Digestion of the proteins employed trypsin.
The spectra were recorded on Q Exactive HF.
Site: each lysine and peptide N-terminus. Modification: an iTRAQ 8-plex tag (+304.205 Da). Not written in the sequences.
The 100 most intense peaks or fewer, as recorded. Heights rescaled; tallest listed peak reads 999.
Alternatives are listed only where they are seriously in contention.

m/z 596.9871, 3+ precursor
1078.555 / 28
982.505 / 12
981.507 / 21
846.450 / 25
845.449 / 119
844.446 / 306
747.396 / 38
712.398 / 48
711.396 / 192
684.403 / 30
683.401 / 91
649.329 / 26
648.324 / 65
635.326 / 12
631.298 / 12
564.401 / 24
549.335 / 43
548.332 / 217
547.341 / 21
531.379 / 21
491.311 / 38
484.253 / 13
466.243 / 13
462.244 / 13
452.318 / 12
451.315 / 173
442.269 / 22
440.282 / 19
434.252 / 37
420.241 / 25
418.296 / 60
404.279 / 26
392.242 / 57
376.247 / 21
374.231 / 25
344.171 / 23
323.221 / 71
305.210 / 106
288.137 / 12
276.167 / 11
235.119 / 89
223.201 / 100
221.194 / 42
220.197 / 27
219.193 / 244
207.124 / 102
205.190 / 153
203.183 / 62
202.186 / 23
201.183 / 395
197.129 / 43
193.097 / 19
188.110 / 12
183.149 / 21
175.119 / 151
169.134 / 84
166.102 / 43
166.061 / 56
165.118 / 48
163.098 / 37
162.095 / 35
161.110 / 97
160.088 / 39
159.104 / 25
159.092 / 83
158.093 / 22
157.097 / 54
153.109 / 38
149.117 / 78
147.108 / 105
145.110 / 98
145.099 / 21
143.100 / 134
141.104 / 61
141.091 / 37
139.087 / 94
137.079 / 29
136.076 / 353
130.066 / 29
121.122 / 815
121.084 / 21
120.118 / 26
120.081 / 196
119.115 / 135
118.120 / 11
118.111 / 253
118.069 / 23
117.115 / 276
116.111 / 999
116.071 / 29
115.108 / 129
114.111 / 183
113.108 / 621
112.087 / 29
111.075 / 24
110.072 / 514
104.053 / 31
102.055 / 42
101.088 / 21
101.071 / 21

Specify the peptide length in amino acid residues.
The peptide is 12 residues long.

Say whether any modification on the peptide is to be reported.
Nope.

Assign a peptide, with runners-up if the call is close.
SVGYPHPVWTWR
Confidence: 0.99

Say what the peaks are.
110.072 immonium H, 111.075 immonium H isotope, 112.087 immonium R-NH3, 113.108 tag reporter, 114.111 tag reporter, 115.108 tag reporter, 116.111 tag reporter, 117.115 tag reporter, 118.111 tag reporter, 118.120 tag reporter, 119.115 tag reporter, 120.118 tag reporter, 121.122 tag reporter, 136.076 immonium Y, 137.079 immonium Y isotope, 158.093 y1-NH3, 159.092 immonium W, 175.119 y1, 305.210 tag ion, 344.171 y2-NH3, 392.242 b1, 462.244 y3, 484.253 PVWT internal, 491.311 b2, 548.332 b3, 549.335 b3 isotope, 631.298 y4-NH3, 648.324 y4, 649.329 y4 isotope, 683.401 a4, 684.403 a4 isotope, 711.396 b4, 712.398 b4 isotope, 747.396 y5, 844.446 y6, 845.449 y6 isotope, 846.450 y6 2nd isotope, 981.507 y7, 982.505 y7 isotope, 1078.555 y8